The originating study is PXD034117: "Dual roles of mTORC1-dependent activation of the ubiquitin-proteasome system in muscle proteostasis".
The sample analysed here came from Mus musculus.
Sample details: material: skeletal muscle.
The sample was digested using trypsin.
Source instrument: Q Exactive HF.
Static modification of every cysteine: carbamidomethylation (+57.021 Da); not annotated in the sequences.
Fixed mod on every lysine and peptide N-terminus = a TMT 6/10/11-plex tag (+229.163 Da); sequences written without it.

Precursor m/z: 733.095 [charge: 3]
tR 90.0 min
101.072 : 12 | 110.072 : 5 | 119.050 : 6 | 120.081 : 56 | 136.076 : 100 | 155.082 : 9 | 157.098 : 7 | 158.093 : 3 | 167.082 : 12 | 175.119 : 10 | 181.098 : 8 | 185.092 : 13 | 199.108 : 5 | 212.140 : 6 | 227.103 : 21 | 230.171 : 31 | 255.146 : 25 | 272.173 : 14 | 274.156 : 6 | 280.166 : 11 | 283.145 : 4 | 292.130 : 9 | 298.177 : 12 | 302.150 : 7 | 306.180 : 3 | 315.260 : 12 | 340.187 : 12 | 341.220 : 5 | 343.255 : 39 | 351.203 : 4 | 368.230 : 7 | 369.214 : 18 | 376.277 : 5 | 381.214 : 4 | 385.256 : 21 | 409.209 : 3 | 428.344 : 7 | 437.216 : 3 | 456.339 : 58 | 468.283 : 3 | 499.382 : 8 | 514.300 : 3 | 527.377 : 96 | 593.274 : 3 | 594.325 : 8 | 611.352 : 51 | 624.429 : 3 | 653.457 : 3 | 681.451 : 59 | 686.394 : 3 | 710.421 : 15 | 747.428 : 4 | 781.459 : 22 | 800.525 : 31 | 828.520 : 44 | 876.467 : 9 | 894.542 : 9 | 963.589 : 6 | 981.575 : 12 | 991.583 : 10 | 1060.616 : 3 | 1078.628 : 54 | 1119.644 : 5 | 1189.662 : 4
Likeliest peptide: LLAPGFYQPSLAVPELPR
Certainty: 0.99
PTMs: only the fixed ones
Share of listed intensity explained: 93%
Cleavages seen: 17 of 17
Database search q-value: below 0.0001
Order not fixed by the main ion series: none
Fragment annotation:
* 101.072 = imm(Q)
* 120.081 = imm(F)
* 136.076 = imm(Y)
* 155.082 = PG internal
* 157.098 = PS-CO internal
* 158.093 = y1-NH3+
* 167.082 = PS-H2O internal
* 175.119 = y1+
* 185.092 = PS internal
* 199.108 = PE-CO internal
* 227.103 = PE internal
* 230.171 = whole tag
* 255.146 = y2-NH3+
* 272.173 = y2+
* 280.166 = PSL-H2O internal
* 292.130 = YQ internal
* 298.177 = PSL internal
* 302.150 = PGF internal
* 306.180 = y5++
* 315.260 = a1+
* 340.187 = PEL internal
* 343.255 = b1+
* 368.230 = y3-NH3+
* 369.214 = PSLA internal
* 385.256 = y3+
* 428.344 = a2+
* 456.339 = b2+
* 468.283 = PSLAV internal
* 499.382 = a3+
* 514.300 = y4+
* 527.377 = b3+
* 593.274 = PGFYQ internal
* 594.325 = y5-NH3+
* 611.352 = y5+
* 624.429 = b4+
* 653.457 = a5+
* 681.451 = b5+
* 710.421 = y6+
* 781.459 = y7+
* 800.525 = a6+
* 828.520 = b6+
* 894.542 = y8+
* 963.589 = a7+
* 981.575 = y9+
* 991.583 = b7+
* 1060.616 = y10-H2O+
* 1078.628 = y10+
* 1119.644 = b8+
* 1189.662 = y11-NH3+